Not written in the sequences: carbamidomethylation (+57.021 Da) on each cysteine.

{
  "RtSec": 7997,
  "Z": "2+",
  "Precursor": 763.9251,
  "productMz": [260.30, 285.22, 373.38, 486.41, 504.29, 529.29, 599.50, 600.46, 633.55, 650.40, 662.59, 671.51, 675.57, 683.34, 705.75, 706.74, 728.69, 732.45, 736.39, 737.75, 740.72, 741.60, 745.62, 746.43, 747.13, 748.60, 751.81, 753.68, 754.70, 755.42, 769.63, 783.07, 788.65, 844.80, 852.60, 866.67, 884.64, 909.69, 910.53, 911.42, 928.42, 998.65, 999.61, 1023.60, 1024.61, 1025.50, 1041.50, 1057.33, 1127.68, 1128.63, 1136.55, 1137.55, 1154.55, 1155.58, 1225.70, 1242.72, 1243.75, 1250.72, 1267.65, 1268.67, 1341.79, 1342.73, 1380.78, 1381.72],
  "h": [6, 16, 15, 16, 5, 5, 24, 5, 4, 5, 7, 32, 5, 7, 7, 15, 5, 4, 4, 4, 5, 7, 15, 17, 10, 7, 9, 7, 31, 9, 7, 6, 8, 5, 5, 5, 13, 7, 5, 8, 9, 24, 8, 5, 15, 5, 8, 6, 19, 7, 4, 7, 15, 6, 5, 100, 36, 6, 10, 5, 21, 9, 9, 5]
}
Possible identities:
1. NAVDENDGILLLLK | 99%
PTMs: none; Formula: C67H115N17O23; Calculated monoisotopic mass: 1525.8352 Da; Precursor mass error: +0.3 ppm; Explained intensity: 69%; Measured neutral mass: 1525.836 Da; Order taken from the database: N1-A2, G8-I9
What each peak is:
  260.30 y2
  285.22 b3
  373.38 y3
  486.41 y4
  529.29 b5
  599.50 y5
  600.46 y5 iso1
  671.51 y12^2+
  754.70 prec-H2O^2+
  769.63 y7
  866.67 y8-H2O
  884.64 y8
  911.42 b9-NH3
  928.42 b9
  998.65 y9
  999.61 y9 iso1
  1023.60 b10-H2O
  1041.50 b10
  1127.68 y10
  1128.63 y10 iso1
  1136.55 b11-H2O
  1137.55 b11-NH3
  1154.55 b11
  1155.58 b11 iso1
  1225.70 y11-NH3
  1242.72 y11
  1243.75 y11 iso1
  1250.72 b12-NH3
  1267.65 b12
  1268.67 b12 iso1
  1341.79 y12
  1342.73 y12 iso1
  1380.78 b13
  1381.72 b13 iso1

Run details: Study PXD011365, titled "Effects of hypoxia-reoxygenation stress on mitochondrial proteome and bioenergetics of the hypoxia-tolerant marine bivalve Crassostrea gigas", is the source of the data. The biological material was derived from Magallana gigas. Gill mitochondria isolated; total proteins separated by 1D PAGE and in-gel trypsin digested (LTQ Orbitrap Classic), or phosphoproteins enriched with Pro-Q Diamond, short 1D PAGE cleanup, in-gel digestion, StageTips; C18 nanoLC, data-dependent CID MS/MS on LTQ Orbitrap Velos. Sample details: material: gill mitochondria; extract: phosphoprotein-enriched mitochondrial proteins. Digest: trypsin. Fragmented using CID. Fragment masses are of low resolution, good to about 0.5 m/z.